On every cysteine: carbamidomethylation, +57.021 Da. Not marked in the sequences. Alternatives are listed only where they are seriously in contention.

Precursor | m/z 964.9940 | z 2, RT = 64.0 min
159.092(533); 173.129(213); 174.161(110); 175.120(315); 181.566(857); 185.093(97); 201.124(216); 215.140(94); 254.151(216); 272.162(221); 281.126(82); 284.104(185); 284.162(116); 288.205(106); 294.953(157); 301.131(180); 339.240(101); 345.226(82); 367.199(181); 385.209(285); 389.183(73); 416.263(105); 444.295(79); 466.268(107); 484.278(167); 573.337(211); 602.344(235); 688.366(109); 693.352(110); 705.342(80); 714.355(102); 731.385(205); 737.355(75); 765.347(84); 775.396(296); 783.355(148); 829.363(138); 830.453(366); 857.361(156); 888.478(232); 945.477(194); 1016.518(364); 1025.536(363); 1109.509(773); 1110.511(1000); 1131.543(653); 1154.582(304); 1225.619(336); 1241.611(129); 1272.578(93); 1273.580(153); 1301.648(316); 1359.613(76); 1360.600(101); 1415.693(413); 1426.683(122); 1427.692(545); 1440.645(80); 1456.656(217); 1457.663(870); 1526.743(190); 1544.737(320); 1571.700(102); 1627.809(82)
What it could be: {"LGTLENK[Acetyl]DADVEWQLR": "confident, 99%"}
Modified residues: acetylation on K7 | Intensity explained: 32% | Bonds covered: 13 of 15 | Species: Saccharomyces cerevisiae | Observed mass: 1927.973 Da
Peaks accounted for: immonium W = 159.092, y1 = 175.120, b3-18 = 254.151, b3 = 272.162, y2 = 288.205, y3 = 416.263, y4 = 602.344, y5-17 = 714.355, y5 = 731.385, y6 = 830.453, y7 = 945.477, y8 = 1016.518, y9 = 1131.543, y10 = 1301.648, y11 = 1415.693, y12-18 = 1526.743, y12 = 1544.737

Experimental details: Sample organism: Saccharomyces cerevisiae. Experimental condition: material: cells; medium: medium lacking leucine and uracil. Digestion enzyme: trypsin. Instrument: Orbitrap Eclipse, HCD.